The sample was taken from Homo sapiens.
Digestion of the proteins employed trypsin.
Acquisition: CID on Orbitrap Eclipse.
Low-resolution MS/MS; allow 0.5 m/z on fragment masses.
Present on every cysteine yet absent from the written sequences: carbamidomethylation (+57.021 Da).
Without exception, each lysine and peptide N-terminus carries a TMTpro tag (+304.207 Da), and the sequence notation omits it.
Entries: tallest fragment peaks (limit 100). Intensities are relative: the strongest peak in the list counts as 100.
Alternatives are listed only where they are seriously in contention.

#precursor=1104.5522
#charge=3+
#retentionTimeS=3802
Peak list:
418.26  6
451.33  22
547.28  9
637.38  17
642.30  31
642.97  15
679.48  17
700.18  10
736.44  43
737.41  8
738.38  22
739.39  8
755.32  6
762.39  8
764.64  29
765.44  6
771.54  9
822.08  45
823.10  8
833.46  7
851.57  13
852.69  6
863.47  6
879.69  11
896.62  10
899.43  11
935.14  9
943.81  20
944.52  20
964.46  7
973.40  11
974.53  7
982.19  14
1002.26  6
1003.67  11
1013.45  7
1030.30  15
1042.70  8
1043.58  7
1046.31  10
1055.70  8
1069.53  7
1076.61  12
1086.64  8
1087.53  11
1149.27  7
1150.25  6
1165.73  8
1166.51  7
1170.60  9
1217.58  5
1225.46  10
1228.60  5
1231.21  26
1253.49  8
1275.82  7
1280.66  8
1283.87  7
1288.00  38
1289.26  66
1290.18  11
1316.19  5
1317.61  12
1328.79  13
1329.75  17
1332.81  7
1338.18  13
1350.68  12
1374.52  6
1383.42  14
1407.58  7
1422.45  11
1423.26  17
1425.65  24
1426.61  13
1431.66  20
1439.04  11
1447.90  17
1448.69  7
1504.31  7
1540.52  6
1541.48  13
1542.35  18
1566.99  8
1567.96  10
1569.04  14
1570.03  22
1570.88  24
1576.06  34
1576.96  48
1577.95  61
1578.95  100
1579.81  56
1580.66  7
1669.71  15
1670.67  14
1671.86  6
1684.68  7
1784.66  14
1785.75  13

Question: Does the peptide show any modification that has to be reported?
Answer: No modification to report.

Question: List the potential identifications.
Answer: LETNTTECGDEDDEDKLTWK [99%]

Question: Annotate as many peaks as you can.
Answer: y8(2+) 822.08 | b17(2+) 1288.00 | y5(2+) 642.30 | y7(2+) 764.64 | b16(2+) 1231.21 | b10 1425.65 | y1 451.33 | y3 738.38 | y10(2+) 943.81 | b19(2+) 1431.66 | y19(2+) 1447.90 | y2 637.38 | y12(2+) 1030.30 | b12 1669.71 | y18(2+) 1383.42 | b12 M+1 1670.67 | b13 1784.66 | b18(2+) 1338.18 | b13 M+1 1785.75 | b10 M+1 1426.61 | y4 851.57 | b7-17 1076.61 | y9(2+) 879.69 | y6(2+) 700.18 | y15(2+) or a8 1225.46 | b2 547.28 | y10-18(2+) 935.14 | b4 762.39 | y3 M+1 739.39 | y14-18(2+) 1165.73 | b8 1253.49 | y17(2+) 1332.81 | y5 1283.87 | y16(2+) 1275.82 | b10-18 1407.58 | y4-18 833.46 | b6 964.46 | b5 863.47 | b1 418.26 | y4 M+1 852.69